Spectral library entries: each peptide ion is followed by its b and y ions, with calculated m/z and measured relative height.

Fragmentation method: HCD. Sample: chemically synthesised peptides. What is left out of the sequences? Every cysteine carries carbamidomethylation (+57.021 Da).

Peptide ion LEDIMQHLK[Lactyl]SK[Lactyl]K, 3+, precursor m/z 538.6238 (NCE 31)
147.113; 94 <y1+>
243.134; 47 <b2+>
347.229; 25 <y2+>
358.161; 19 <b3+>
434.261; 29 <y3+>
442.764; 18 <y6++>
506.793; 4 <y7++>
572.313; 88 <y8++>
628.855; 22 <y9++>
634.377; 16 <y4+>
686.369; 100 <y10++>
747.461; 24 <y5+>
750.890; 62 <y11++>
867.403; 2 <b7+>
884.520; 18 <y6+>
1012.579; 4 <y7+>
1143.619; 4 <y8+>

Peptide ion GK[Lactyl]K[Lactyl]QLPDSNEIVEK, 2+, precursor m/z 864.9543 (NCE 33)
147.113; 9 <y1+>
258.145; 27 <b2+>
276.155; 8 <y2+>
375.224; 12 <y3+>
458.261; 36 <b3+>
488.308; 9 <y4+>
586.320; 8 <b4+>
699.404; 8 <b5+>
818.425; 10 <y7+>
1030.505; 100 <y9+>
1143.589; 26 <y10+>
1271.648; 8 <y11+>
1471.764; 5 <y12+>

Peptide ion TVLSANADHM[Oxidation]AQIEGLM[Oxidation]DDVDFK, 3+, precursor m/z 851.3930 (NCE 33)
147.113; 56 <y1+>
201.123; 40 <b2+>
314.207; 100 <b3+>
401.239; 17 <b4+>
472.277; 12 <b5+>
1127.515; 13 <b11+>

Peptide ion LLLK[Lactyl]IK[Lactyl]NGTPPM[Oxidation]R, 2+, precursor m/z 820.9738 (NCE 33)
175.119; 20 <y1+>
227.175; 48 <b2+>
340.259; 13 <b3+>
419.207; 8 <y3+>
427.292; 42 <b6++>
516.260; 100 <y4+>
540.376; 30 <b4+>
617.308; 8 <y5+>
653.460; 4 <b5+>
674.329; 22 <y6+>
788.372; 28 <y7+>
853.576; 6 <b6+>
988.488; 47 <y8+>
1101.572; 39 <y9+>
1301.688; 14 <y10+>
1414.772; 7 <y11+>